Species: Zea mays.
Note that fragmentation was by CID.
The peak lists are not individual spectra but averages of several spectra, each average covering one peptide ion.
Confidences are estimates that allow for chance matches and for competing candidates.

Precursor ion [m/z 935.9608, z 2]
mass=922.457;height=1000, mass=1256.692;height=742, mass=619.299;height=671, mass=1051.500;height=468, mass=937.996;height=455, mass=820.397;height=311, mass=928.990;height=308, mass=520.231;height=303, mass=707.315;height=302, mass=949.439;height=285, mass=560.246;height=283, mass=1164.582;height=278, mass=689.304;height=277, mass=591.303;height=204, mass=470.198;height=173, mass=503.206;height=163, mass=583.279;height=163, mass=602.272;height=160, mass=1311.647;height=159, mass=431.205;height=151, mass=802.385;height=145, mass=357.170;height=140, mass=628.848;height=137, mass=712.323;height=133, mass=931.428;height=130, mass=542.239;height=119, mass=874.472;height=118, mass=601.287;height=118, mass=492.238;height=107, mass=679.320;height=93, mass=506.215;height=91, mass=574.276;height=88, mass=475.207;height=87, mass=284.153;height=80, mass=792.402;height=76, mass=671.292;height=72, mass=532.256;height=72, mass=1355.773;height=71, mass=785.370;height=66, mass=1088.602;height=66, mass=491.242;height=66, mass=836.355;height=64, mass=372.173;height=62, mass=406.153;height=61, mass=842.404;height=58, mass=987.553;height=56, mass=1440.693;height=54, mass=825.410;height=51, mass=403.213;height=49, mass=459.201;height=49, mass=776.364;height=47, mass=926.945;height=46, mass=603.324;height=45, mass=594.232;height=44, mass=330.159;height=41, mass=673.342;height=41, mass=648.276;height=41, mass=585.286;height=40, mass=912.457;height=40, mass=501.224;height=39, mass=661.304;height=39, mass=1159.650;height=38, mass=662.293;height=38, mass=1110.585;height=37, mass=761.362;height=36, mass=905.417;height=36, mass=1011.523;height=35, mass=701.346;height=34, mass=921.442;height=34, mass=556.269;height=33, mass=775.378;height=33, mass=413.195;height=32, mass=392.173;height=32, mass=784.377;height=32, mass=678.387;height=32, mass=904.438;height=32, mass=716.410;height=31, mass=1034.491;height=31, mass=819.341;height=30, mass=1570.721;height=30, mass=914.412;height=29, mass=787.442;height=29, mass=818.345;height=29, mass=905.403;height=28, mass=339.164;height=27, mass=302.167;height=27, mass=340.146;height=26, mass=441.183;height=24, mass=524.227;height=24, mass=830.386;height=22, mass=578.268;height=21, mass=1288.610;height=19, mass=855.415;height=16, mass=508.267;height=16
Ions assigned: 922.457 y7 | 1051.500 y8 | 820.397 b7 | 707.315 b6 | 949.439 b8 | 560.246 b5 | 1164.582 y9 | 689.304 b6-18 | 470.198 y3 | 583.279 y4 | 1311.647 y10 | 431.205 b4 | 802.385 b7-18 | 712.323 y5 | 931.428 b8-18 | 542.239 b5-18 | 679.320 a6 | 574.276 y9-17^2+ | 284.153 b3-18 | 792.402 a7 | 532.256 a5 | 785.370 y12^2+ | 372.173 internal IEE | 406.153 internal EEF | 1440.693 y11 | 825.410 y6 | 403.213 a4 | 459.201 internal SIEE | 776.364 y12-18^2+ | 926.945 p-18^2+ | 330.159 internal SIE | 921.442 a8 | 413.195 b4-18 | 904.438 y7-18 | 302.167 b3 | 1288.610 b11
Sequence: TSIEEFLEPLELC(cam)YK
Certainty: 99%
Next best: nothing close
PTMs: carbamidomethylation on C13 | Backbone bonds with an ion: 10 of 14 | Protein match: Phosphoenolpyruvate carboxylase 1 (PEP1, P04711) | Protein positions: 407-421 | Taxon: Zea mays